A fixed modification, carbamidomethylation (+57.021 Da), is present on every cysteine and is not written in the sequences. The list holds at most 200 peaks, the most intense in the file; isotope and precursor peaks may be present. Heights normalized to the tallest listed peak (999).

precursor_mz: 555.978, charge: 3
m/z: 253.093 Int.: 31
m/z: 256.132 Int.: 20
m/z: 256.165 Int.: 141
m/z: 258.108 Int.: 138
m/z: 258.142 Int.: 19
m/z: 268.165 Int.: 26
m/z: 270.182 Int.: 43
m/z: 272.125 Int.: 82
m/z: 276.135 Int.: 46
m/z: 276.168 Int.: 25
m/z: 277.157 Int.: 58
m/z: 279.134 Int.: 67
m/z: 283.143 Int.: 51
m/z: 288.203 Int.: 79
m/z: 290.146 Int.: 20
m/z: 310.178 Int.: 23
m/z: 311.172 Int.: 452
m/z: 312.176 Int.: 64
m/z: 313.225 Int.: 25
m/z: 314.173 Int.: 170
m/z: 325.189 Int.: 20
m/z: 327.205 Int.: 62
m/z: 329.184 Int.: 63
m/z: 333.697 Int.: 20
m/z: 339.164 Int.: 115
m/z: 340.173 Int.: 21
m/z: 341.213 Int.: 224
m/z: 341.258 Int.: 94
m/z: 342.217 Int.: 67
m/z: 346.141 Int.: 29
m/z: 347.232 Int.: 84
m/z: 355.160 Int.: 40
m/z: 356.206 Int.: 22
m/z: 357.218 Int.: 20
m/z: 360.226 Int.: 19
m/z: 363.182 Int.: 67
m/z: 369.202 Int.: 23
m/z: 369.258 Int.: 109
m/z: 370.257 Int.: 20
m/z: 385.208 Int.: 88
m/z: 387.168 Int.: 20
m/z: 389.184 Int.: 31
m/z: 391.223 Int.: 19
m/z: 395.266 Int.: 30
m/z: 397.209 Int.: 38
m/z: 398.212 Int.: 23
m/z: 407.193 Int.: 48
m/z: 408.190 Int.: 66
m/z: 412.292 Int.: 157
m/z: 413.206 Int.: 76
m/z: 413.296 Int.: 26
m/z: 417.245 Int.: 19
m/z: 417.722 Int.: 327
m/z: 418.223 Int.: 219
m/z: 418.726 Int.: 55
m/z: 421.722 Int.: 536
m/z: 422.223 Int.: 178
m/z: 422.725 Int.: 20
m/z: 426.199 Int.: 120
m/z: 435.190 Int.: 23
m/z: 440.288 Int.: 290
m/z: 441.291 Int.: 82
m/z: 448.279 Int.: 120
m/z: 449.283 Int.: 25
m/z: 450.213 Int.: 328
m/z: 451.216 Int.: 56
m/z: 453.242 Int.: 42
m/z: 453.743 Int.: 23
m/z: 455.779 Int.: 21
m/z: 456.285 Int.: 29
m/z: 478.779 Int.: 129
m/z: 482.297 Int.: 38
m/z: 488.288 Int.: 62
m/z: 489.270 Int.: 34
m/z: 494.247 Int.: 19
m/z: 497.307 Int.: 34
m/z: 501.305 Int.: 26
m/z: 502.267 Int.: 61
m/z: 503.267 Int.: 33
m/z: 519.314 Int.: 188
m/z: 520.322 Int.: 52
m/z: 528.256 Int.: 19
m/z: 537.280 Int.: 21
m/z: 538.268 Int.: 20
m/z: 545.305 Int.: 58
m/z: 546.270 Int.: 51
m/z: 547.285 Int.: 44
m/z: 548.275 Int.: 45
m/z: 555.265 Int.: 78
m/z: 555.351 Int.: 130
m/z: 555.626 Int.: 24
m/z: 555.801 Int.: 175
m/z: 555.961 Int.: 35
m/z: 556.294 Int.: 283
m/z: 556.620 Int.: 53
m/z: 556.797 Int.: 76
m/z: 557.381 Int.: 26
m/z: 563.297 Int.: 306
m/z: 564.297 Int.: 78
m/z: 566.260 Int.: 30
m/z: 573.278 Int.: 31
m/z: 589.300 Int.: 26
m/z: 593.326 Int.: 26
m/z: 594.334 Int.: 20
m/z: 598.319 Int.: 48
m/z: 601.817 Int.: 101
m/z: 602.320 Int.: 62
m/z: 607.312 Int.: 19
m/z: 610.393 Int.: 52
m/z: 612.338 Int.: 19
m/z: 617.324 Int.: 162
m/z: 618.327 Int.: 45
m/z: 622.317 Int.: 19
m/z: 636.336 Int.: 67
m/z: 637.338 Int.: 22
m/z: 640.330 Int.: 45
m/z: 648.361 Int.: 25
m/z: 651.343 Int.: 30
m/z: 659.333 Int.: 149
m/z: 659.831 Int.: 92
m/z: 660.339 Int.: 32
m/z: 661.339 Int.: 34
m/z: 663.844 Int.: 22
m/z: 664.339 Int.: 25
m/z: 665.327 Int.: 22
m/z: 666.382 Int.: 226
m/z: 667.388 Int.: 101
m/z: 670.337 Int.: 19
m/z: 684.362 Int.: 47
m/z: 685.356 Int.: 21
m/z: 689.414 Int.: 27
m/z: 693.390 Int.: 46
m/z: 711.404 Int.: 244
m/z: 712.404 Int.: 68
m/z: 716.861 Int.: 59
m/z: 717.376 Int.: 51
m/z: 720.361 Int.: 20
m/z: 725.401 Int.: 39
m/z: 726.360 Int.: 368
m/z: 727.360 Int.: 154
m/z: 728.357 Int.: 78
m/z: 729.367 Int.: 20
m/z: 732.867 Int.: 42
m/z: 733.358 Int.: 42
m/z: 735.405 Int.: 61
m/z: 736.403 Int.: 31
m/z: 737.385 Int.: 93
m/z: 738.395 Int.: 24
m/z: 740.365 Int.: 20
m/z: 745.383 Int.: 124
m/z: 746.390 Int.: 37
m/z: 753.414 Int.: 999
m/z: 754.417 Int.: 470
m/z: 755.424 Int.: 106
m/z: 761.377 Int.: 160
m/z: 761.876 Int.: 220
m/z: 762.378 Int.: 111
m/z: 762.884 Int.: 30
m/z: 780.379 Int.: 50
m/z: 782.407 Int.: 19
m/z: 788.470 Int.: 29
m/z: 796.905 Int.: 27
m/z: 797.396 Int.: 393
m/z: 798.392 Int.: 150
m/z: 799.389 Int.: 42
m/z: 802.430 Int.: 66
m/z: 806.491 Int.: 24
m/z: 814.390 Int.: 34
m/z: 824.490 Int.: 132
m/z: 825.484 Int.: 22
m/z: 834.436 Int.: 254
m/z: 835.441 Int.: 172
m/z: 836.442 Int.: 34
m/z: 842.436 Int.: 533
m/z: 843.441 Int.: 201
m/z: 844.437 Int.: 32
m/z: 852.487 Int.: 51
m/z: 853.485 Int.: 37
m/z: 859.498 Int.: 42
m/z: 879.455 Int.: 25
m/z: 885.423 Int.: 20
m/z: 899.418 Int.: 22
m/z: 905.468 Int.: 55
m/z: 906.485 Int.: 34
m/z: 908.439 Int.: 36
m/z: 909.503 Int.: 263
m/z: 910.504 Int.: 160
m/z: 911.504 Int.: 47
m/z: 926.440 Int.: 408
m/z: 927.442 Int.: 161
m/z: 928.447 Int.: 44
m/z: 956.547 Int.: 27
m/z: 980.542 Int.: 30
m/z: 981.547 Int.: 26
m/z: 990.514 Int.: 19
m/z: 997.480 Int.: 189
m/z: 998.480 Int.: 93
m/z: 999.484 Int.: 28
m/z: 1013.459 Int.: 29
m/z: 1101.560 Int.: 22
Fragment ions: 288.20 (y2 +LR); 417.25 (y3 +E); 617.32 (y5 +EA); 745.38 (y6 +Q); 842.44 (y7 +P); 421.72 (y7(2+)); 598.32 (b6); 711.40 (b7 +L); 356.21 (b7(2+)); 824.49 (b8 +I); 413.21 (y7-17(2+)); 325.19 (b3-18); 693.39 (b7-18); 422.22 (y7(2+) iso1); 422.73 (y7(2+) iso2); 618.33 (y5 iso1); 712.40 (b7 iso1); 746.39 (y6 iso1); 843.44 (y7 iso1)
Putative peptide: VDKPGTLIPQEAELR
Confidence: confident, 99%
Formula: C73H124N20O24
Matched intensity: 15%
Bonds covered: 7 of 14
Source protein: Hemolysin A (MXAN_4642, Q1D3G5)
Location: 40-54
Organism: Myxococcus xanthus
Neutral mass: 1664.912 Da
Order not shown by the fragments: V1-T6, E11-A12, L14-R15

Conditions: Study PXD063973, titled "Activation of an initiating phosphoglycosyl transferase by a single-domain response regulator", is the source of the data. Derived from Myxococcus xanthus DK 1622. Sample details: strain: DK1622 background; material: cells. Proteolytic enzyme: trypsin. Instrument: Orbitrap Exploris 480, HCD.